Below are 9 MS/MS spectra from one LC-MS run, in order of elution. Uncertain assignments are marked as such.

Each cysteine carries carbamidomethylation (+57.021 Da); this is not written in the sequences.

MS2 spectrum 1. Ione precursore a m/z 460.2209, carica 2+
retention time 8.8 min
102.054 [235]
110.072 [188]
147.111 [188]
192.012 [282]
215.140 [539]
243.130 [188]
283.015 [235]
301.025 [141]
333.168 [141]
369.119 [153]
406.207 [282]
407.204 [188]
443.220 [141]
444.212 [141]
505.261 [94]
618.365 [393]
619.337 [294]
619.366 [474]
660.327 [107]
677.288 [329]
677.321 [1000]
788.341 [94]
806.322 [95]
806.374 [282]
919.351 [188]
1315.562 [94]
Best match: LESEQGEK
P(correct): 0.80
Identified fragments: 102.054 (Imm-E), 147.111 (y1), 215.140 (a2), 243.130 (b2), 443.220 (y4-18), 444.212 (y4-17), 677.321 (y6), 788.341 (y7-18)

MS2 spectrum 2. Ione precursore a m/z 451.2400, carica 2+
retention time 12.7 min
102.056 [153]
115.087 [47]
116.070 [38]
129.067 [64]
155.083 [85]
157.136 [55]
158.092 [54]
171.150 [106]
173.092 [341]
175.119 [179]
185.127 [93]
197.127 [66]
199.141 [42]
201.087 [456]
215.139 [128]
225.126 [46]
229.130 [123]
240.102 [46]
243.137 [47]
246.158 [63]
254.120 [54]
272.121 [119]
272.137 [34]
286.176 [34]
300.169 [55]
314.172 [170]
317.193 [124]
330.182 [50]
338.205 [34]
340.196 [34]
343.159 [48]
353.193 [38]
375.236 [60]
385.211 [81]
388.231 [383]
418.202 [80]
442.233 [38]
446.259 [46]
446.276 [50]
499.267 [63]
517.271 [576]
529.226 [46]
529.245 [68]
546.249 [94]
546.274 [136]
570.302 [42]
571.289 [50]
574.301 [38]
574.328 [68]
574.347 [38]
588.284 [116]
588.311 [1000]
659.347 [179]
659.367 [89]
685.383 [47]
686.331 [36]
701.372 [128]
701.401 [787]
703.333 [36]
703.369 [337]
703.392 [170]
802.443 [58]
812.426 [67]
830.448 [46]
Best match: AELAEAAAR
P(correct): 0.99
Identified fragments: 102.056 (Imm-E), 157.136 (int LA-28), 158.092 (y1-17), 173.092 (a2), 175.119 (y1), 185.127 (int LA), 201.087 (b2), 215.139 (int EL-28), 225.126 (int EL-18), 229.130 (y2-17), 243.137 (int EL), 246.158 (y2), 286.176 (a3), 300.169 (y3-17), 314.172 (b3), 317.193 (y3), 385.211 (b4), 388.231 (y4), 442.233 (parent-18(2+)), 499.267 (y5-18), 517.271 (y5), 570.302 (y6-18), 571.289 (y6-17), 588.311 (y6), 701.401 (y7), 812.426 (y8-18), 830.448 (y8)

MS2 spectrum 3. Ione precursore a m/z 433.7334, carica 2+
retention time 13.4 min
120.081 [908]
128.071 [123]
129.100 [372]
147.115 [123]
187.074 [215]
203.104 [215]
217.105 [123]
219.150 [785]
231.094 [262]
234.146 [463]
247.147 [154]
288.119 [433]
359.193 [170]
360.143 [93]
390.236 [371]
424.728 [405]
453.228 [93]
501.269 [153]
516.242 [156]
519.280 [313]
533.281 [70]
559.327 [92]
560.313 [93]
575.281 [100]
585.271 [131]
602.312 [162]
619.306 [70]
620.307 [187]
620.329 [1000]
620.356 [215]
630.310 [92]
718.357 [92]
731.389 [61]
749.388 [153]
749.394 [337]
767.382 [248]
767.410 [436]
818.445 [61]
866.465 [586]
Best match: VFTEGVSK
P(correct): 0.99
Identified fragments: 120.081 (Imm-F), 147.115 (y1), 187.074 (int EG), 219.150 (a2), 234.146 (y2), 247.147 (b2), 288.119 (int TEG), 390.236 (y4), 424.728 (parent-18(2+)), 501.269 (y5-18), 516.242 (b5-18), 519.280 (y5), 602.312 (y6-18), 620.329 (y6), 749.388 (y7-18), 866.465 (parent)

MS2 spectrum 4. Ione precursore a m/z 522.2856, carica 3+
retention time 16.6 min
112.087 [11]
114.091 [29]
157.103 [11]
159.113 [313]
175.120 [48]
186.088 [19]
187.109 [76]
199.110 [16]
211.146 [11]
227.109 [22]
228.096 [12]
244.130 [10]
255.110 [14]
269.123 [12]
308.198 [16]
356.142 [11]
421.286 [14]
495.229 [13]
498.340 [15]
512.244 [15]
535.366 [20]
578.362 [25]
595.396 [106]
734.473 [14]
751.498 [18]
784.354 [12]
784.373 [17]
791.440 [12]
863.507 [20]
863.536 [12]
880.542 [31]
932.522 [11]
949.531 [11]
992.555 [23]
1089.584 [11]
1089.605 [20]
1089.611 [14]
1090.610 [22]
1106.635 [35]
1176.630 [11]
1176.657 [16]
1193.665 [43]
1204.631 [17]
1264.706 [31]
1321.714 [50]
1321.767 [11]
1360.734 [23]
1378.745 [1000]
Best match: SVGGASPEERPPLLR
P(correct): 0.99
Identified fragments: 112.087 (Imm-R-17), 159.113 (a2), 175.120 (y1), 186.088 (int GGA), 187.109 (b2), 211.146 (int PL), 244.130 (b3), 308.198 (int PPL), 421.286 (int PPLL), 498.340 (y4), 512.244 (int PEER), 578.362 (y5-17), 595.396 (y5), 734.473 (y6-17), 751.498 (y6), 863.507 (y7-17), 880.542 (y7), 992.555 (y8-17), 1089.605 (y9-17), 1090.610 (y9-17 isotope), 1106.635 (y9), 1176.630 (y10-17), 1193.665 (y10), 1264.706 (y11), 1321.714 (y12), 1360.734 (y13-18), 1378.745 (y13)

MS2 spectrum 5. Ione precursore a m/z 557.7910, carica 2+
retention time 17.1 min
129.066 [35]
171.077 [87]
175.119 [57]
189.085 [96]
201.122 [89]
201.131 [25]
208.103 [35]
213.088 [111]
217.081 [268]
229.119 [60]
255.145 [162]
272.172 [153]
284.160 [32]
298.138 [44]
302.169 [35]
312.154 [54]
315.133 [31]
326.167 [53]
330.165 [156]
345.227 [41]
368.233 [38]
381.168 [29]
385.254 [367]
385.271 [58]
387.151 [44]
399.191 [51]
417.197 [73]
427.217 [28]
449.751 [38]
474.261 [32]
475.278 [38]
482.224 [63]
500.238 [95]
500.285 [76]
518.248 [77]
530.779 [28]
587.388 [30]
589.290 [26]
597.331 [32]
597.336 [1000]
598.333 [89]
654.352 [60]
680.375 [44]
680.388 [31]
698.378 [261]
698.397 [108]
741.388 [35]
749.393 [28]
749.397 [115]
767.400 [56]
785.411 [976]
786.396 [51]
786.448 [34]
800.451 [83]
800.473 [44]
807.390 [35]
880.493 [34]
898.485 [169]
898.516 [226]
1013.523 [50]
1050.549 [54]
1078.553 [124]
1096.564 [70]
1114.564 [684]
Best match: TDLSTPDLPR
P(correct): 0.99
Identified fragments: 175.119 (y1), 189.085 (a2), 201.122 (int LS), 213.088 (int PD), 217.081 (b2), 229.119 (int DL), 255.145 (y2-17), 272.172 (y2), 302.169 (a3), 312.154 (b3-18), 326.167 (int PDL), 330.165 (b3), 368.233 (y3-17), 385.254 (y3), 399.191 (b4-18), 417.197 (b4), 427.217 (int TPDL), 449.751 (y8(2+)), 500.238 (b5-18), 500.285 (y4), 518.248 (b5), 597.336 (y5), 680.375 (y6-18), 698.378 (y6), 767.400 (y7-18), 785.411 (y7), 880.493 (y8-18), 898.485 (y8), 1013.523 (y9), 1114.564 (parent)

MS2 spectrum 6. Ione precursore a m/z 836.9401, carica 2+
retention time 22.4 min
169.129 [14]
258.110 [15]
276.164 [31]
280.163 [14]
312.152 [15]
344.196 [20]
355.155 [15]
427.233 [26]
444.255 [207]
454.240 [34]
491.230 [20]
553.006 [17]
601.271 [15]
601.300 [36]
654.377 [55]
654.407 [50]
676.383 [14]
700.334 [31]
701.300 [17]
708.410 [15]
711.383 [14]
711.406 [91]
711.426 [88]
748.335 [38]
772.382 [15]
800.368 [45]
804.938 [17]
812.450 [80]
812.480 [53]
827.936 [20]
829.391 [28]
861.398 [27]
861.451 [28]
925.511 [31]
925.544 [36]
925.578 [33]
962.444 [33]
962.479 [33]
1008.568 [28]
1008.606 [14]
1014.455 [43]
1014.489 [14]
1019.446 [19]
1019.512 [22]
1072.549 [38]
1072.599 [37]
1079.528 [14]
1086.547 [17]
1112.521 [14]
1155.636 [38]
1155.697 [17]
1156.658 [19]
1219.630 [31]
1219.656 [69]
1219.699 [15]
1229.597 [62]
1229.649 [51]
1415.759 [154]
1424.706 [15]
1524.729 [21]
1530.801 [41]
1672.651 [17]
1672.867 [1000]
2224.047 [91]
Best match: AADPVFM(+15.99)LTGPIPATR
P(correct): 0.99
Identified fragments: 258.110 (b3), 276.164 (y2), 344.196 (int PVF), 355.155 (b4), 427.233 (y4-17), 444.255 (y4), 491.230 (int PVFM(+15.99)), 601.300 (b6), 711.406 (y7), 748.335 (b7), 804.938 (parent-64(2+)), 812.450 (y8), 827.936 (parent-18(2+)), 925.544 (y9), 962.479 (b9), 1072.599 (y10), 1219.656 (y11), 1415.759 (y13), 1530.801 (y14), 1672.867 (parent)

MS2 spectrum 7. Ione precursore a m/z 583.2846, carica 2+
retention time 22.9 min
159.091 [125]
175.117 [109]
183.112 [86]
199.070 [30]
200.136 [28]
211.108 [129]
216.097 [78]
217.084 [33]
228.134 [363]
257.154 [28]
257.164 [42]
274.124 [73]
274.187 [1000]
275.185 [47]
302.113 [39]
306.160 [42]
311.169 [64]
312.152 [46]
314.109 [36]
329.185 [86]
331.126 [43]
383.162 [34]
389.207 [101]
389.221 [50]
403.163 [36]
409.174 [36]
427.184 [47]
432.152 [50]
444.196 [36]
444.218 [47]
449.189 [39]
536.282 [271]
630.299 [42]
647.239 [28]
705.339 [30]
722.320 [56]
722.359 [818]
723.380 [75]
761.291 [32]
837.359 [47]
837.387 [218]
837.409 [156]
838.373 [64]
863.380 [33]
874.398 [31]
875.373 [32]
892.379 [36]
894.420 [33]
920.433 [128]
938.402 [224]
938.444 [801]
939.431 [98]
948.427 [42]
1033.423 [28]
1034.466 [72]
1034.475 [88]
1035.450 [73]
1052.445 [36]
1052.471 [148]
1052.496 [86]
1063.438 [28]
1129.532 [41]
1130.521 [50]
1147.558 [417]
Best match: LNTDWFDVR
P(correct): 0.99
Identified fragments: 159.091 (Imm-W), 175.117 (y1), 199.070 (int TD-18), 200.136 (a2), 211.108 (b2-17), 216.097 (int NT), 217.084 (int TD), 228.134 (b2), 257.164 (y2-17), 274.187 (y2), 302.113 (int DW), 311.169 (b3-18), 312.152 (b3-17), 329.185 (b3), 331.126 (int NTD), 389.221 (y3), 403.163 (int TDW), 427.184 (b4-17), 444.218 (b4), 536.282 (y4), 630.299 (b5), 705.339 (y5-17), 722.359 (y5), 837.387 (y6), 875.373 (b7-17), 892.379 (b7), 920.433 (y7-18), 938.444 (y7), 1034.466 (y8-18), 1035.450 (y8-17), 1052.471 (y8)

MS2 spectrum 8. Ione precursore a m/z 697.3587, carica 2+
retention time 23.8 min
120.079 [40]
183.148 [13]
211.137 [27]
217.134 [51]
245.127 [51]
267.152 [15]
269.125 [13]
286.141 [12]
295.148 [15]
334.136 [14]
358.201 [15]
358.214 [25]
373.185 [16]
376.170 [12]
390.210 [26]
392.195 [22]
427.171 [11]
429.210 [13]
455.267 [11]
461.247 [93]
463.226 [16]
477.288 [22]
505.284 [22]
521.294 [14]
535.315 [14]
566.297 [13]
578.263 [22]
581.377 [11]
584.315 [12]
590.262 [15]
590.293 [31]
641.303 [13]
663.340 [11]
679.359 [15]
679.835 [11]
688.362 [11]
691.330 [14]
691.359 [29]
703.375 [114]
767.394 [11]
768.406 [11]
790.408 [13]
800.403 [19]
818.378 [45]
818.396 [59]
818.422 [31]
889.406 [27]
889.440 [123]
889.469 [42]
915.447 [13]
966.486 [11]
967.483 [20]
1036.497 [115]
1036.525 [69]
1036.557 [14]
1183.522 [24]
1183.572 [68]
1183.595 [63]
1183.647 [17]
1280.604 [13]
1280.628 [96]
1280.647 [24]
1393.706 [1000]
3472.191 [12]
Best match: LPFFADLEASQR
P(correct): 0.99
Identified fragments: 120.079 (Imm-F), 183.148 (a2), 358.214 (b3), 373.185 (y3-17), 390.210 (y3), 392.195 (int PFF), 461.247 (y4), 477.288 (a4), 505.284 (b4), 578.263 (int PFFAD), 590.293 (y5), 688.362 (parent-18(2+)), 691.359 (b6), 703.375 (y6), 800.403 (y7-18), 818.396 (y7), 889.440 (y8), 915.447 (b8-18), 1036.497 (y9), 1183.572 (y10), 1280.628 (y11), 1393.706 (parent)

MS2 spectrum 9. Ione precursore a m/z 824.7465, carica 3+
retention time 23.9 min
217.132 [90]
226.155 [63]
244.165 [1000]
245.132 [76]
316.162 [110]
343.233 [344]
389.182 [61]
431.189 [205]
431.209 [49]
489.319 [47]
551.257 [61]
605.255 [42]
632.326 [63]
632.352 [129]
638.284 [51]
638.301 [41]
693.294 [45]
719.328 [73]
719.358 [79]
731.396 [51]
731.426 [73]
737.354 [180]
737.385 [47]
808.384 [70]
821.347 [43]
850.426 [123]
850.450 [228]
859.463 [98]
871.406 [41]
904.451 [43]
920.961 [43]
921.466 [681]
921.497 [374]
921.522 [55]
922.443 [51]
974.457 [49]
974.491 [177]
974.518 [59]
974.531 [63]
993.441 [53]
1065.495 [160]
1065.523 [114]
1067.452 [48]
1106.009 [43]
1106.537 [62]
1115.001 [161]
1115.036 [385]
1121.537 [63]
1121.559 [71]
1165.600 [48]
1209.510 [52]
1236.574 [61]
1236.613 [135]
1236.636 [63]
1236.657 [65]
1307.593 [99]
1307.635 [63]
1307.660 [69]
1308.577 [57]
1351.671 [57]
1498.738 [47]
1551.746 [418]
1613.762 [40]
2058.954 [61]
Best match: LDHNASVLAPFADFDQVM(+15.99)AAVPK
P(correct): 0.99
Identified fragments: 226.155 (y2-18), 244.165 (y2), 316.162 (int APF), 343.233 (y3), 389.182 (int VM(+15.99)AA), 431.189 (int PFAD), 551.257 (b5), 632.352 (y6), 638.284 (b6), 719.328 (y13-17(2+)), 719.358 (b7-18), 731.426 (y7), 737.354 (b7), 850.450 (b8), 859.463 (y8), 871.406 (b16(2+)), 904.451 (b9-17), 920.961 (b17(2+)), 921.466 (b9), 974.491 (y9), 1065.495 (b20(2+)), 1106.009 (b21-18(2+)), 1106.537 (b21-17(2+)), 1115.036 (b21(2+)), 1121.559 (y10), 1165.600 (b11), 1236.574 (y11), 1236.613 (parent(2+)), 1236.636 (b12), 1307.635 (y12), 1351.671 (b13), 1498.738 (b14), 1551.746 (y14), 1613.762 (b15), 2058.954 (b19)

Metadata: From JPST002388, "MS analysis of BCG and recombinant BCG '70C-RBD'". Sample conditions: organism: Mycobacterium bovis BCG; medium: Sauton medium; extract: SDS-PAGE gel band, in-gel trypsin digest. The protease used was trypsin. The instrument used was TripleTOF 5600.